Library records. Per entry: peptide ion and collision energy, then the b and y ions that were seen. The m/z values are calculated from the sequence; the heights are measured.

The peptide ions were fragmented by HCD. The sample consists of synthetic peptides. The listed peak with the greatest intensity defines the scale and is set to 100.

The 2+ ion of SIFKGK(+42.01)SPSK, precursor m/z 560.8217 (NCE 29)
> 147.113 | 18 = y1
> 201.123 | 38 = b2
> 234.145 | 5 = y2
> 331.198 | 18 = y3
> 348.192 | 7 = b3
> 387.229 | 15 = y7++
> 418.230 | 10 = y4
> 460.764 | 100 = y8++
> 517.306 | 11 = y9++
> 588.335 | 4 = y5
> 645.357 | 91 = y6
> 703.414 | 5 = b6
> 773.452 | 36 = y7
> 790.446 | 9 = b7
> 920.520 | 57 = y8
> 974.531 | 2 = b9

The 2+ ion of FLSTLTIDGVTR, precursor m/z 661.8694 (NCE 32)
> 175.119 | 7 = y1
> 261.160 | 52 = b2
> 276.167 | 5 = y2
> 348.192 | 9 = b3
> 375.235 | 2 = y3
> 432.257 | 57 = y4
> 449.239 | 4 = b4
> 547.283 | 29 = y5
> 562.324 | 1 = b5
> 660.367 | 30 = y6
> 761.415 | 90 = y7
> 874.499 | 34 = y8
> 891.482 | 1 = b8
> 975.547 | 26 = y9
> 1062.579 | 100 = y10
> 1175.663 | 4 = y11

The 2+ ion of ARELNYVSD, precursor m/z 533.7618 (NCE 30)
> 134.045 | 15 = y1
> 221.077 | 93 = y2
> 292.661 | 3 = b5++
> 320.145 | 3 = y3
> 374.193 | 12 = b6++
> 423.727 | 3 = b7++
> 467.243 | 9 = b8++
> 470.272 | 4 = b4
> 584.315 | 32 = b5
> 747.378 | 100 = b6
> 846.447 | 78 = b7
> 933.479 | 5 = b8

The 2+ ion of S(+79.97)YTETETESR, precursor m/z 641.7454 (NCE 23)
> 175.119 | 13 = y1
> 262.151 | 31 = y2
> 331.069 | 28 = b2
> 391.194 | 13 = y3
> 432.117 | 18 = b3
> 476.715 | 11 = y8++
> 492.241 | 38 = y4
> 621.284 | 38 = y5
> 722.332 | 100 = y6
> 851.374 | 56 = y7
> 952.422 | 66 = y8

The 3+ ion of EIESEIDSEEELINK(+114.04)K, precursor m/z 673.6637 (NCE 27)
> 147.113 | 12 = y1
> 243.134 | 26 = b2
> 308.692 | 3 = y4++
> 365.235 | 5 = y5++
> 372.177 | 10 = b3
> 389.251 | 23 = y2
> 459.209 | 6 = b4
> 494.277 | 4 = y7++
> 503.294 | 100 = y3
> 558.798 | 5 = y8++
> 588.251 | 10 = b5
> 602.314 | 21 = y9++
> 616.378 | 87 = y4
> 659.828 | 48 = y10++
> 701.335 | 8 = b6
> 716.370 | 60 = y11++
> 729.462 | 51 = y5
> 780.891 | 20 = y12++
> 816.362 | 16 = b7
> 824.407 | 67 = y13++
> 858.504 | 43 = y6
> 888.929 | 49 = y14++
> 903.394 | 3 = b8
> 987.547 | 40 = y7
> 1032.437 | 9 = b9
> 1116.589 | 15 = y8
> 1161.479 | 6 = b10
> 1203.622 | 24 = y9
> 1290.522 | 3 = b11
> 1318.649 | 31 = y10
> 1431.733 | 7 = y11

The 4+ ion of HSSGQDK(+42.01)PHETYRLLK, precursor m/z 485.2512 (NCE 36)
> 147.113 | 45 = y1
> 225.098 | 90 = b2
> 260.197 | 5 = y2
> 312.130 | 9 = b3
> 353.870 | 4 = y8+++
> 369.152 | 28 = b4
> 373.281 | 3 = y3
> 397.250 | 3 = y6++
> 442.922 | 4 = y10+++
> 461.771 | 4 = y7++
> 497.210 | 15 = b5
> 522.575 | 18 = b13+++
> 529.382 | 5 = y4
> 530.301 | 100 = y8++
> 560.269 | 4 = b14+++
> 578.827 | 95 = y9++
> 597.964 | 4 = b15+++
> 612.237 | 52 = b6
> 663.880 | 19 = y10++
> 692.445 | 16 = y5
> 721.394 | 18 = y11++
> 782.343 | 11 = b7
> 793.493 | 52 = y6
> 813.934 | 16 = y13++
> 922.536 | 90 = y7
> 1059.595 | 23 = y8
> 1156.647 | 40 = y9

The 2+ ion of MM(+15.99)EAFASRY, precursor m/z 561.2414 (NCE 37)
> 182.081 | 4 = y1
> 279.083 | 30 = b2
> 322.164 | 2 = y5++
> 338.182 | 5 = y2
> 408.126 | 15 = b3
> 425.214 | 19 = y3
> 479.163 | 2 = b4
> 496.251 | 42 = y4
> 643.320 | 67 = y5
> 714.357 | 74 = y6
> 843.400 | 100 = y7
> 990.435 | 4 = y8

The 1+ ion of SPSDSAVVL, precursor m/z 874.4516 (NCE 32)
> 185.092 | 29 = b2
> 231.170 | 6 = y2
> 272.124 | 13 = b3
> 387.151 | 84 = b4
> 474.183 | 30 = b5
> 545.220 | 100 = b6
> 644.289 | 68 = b7
> 743.357 | 9 = b8

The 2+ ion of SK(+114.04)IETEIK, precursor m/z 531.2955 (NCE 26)
> 147.113 | 21 = y1
> 260.197 | 22 = y2
> 330.177 | 26 = b2
> 389.239 | 4 = y3
> 443.261 | 16 = b3
> 487.779 | 9 = y7++
> 490.287 | 14 = y4
> 572.304 | 5 = b4
> 619.330 | 29 = y5
> 732.414 | 100 = y6
> 802.394 | 15 = b6
> 915.478 | 10 = b7

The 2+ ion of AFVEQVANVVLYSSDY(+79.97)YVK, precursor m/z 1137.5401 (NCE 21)
> 147.113 | 6 = y1
> 219.113 | 4 = b2
> 246.181 | 5 = y2
> 318.181 | 4 = b3
> 409.245 | 14 = y3
> 575.282 | 13 = b5
> 674.351 | 51 = b6
> 745.388 | 25 = b7
> 767.301 | 4 = y5
> 854.333 | 28 = y6
> 859.431 | 19 = b8
> 914.432 | 7 = y15++
> 941.365 | 87 = y7
> 958.499 | 84 = b9
> 978.953 | 13 = y16++
> 1028.487 | 15 = y17++
> 1057.568 | 59 = b10
> 1104.429 | 89 = y8
> 1170.652 | 50 = b11
> 1217.513 | 100 = y9
> 1316.581 | 99 = y10
> 1333.715 | 43 = b12
> 1415.649 | 19 = y11
> 1420.747 | 5 = b13
> 1529.692 | 30 = y12
> 1600.729 | 49 = y13
> 1699.798 | 12 = y14

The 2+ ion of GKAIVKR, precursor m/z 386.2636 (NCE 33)
> 175.119 | 35 = y1
> 186.124 | 21 = b2
> 257.161 | 10 = b3
> 293.705 | 4 = y5++
> 303.214 | 8 = y2
> 357.753 | 4 = y6++
> 370.245 | 2 = b4
> 402.282 | 24 = y3
> 515.366 | 36 = y4
> 586.404 | 100 = y5

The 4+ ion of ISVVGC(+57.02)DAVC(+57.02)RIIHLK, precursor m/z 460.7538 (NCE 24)
> 147.113 | 4 = y1
> 201.123 | 16 = b2
> 260.197 | 5 = y2
> 300.192 | 10 = b3
> 346.880 | 3 = y8+++
> 370.559 | 5 = y9+++
> 397.256 | 4 = y3
> 399.260 | 17 = b4
> 408.901 | 4 = y10+++
> 456.282 | 3 = b5
> 462.244 | 10 = y11+++
> 470.281 | 25 = y7++
> 481.252 | 10 = y12+++
> 510.340 | 2 = y4
> 514.274 | 26 = y13+++
> 519.816 | 56 = y8++
> 547.297 | 8 = y14+++
> 555.334 | 51 = y9++
> 576.308 | 5 = y15+++
> 612.848 | 100 = y10++
> 616.312 | 1 = b6
> 692.863 | 19 = y11++
> 721.374 | 97 = y12++
> 722.376 | 27 = b13++
> 731.339 | 10 = b7
> 770.908 | 56 = y13++

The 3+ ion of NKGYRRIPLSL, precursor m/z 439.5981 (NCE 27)
> 132.102 | 20 = y1
> 219.134 | 17 = y2
> 243.145 | 1 = b2
> 388.220 | 2 = b6++
> 429.271 | 2 = y4
> 444.762 | 2 = b7++
> 493.288 | 1 = b8++
> 509.314 | 2 = y8++
> 537.825 | 100 = y9++
> 549.830 | 26 = b9++
> 593.346 | 43 = b10++
> 601.872 | 47 = y10++